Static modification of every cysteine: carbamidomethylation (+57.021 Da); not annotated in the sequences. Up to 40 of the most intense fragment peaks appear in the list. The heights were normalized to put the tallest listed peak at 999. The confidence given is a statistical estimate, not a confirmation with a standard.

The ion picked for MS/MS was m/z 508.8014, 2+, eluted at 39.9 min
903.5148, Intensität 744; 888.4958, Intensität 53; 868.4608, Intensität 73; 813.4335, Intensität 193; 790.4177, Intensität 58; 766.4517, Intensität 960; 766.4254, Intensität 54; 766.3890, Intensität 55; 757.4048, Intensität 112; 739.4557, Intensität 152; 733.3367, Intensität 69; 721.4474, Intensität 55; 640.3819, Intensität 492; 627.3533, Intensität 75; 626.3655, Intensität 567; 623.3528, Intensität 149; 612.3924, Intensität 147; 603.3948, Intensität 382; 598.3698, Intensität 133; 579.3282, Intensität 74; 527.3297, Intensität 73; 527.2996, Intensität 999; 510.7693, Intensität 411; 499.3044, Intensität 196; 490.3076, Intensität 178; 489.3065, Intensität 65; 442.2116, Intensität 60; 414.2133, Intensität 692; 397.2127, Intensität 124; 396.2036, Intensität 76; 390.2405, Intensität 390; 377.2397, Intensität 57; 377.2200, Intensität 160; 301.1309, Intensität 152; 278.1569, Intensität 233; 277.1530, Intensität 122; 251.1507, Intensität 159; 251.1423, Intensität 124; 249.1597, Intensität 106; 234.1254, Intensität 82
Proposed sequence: IHYLLVMK (confidence 99%)
Formula: C49H81N11O10S; Calculated mass: 1015.5889 Da; Precursor error: -0.6 ppm; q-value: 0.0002; Observed mass: 1015.588 Da
Fragment matches: 278.16 y2, 377.22 y3, 490.31 y4, 603.39 y5, 766.45 y6, 903.51 y7, 251.15 b2, 414.21 b3, 527.30 b4, 640.38 b5, 739.46 b6, 396.20 b3-H2O, 721.45 b6-H2O, 499.30 a4, 612.39 a5, 249.16 YL-CO internal, 277.15 YL internal, 301.13 HY internal, 390.24 YLL internal, 489.31 YLLV internal

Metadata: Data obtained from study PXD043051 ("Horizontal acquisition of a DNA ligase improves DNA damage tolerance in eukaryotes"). This sample is of Adineta vaga origin. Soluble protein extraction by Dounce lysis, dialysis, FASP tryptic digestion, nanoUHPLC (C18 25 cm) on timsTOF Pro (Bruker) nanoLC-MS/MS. Recorded for this sample: material: whole animal soluble protein extract. Digestion protease: trypsin. Measurements were performed with timsTOF Pro as the instrument.